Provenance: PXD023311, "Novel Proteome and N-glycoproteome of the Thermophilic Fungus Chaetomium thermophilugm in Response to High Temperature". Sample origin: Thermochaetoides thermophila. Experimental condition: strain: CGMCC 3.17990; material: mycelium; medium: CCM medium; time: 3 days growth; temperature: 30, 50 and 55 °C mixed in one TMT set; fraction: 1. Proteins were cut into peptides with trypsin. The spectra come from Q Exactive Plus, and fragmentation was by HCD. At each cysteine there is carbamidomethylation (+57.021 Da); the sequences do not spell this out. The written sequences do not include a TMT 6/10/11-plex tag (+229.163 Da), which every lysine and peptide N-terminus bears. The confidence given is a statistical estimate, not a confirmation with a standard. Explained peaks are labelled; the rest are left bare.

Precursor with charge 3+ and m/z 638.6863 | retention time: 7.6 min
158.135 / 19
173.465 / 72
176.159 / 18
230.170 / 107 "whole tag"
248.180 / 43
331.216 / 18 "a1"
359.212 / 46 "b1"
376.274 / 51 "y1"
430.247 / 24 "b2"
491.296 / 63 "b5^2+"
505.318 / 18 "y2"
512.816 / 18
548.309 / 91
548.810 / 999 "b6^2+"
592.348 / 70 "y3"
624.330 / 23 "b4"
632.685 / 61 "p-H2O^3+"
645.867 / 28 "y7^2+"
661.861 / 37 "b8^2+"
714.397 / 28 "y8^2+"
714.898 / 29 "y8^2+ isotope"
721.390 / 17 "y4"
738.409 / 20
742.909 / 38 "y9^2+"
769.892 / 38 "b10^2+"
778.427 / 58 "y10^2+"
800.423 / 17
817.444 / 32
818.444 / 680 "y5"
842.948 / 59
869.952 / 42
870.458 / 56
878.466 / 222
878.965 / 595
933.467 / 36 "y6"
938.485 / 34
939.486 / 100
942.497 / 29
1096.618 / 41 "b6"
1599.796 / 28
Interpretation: EAGHKDPESEK
Probability: 0.99
PTMs: only the fixed ones
Elemental formula: C74[13C]12H139N18[15N]3O27
Calculated mass: 1913.0463 Da
Explained intensity: 63%
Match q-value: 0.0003
Protein: AB hydrolase-1 domain-containing protein (CTHT_0024670, G0S5L4)
Residues: 174-184
Organism: Chaetomium thermophilum
Measured neutral mass: 1913.037 Da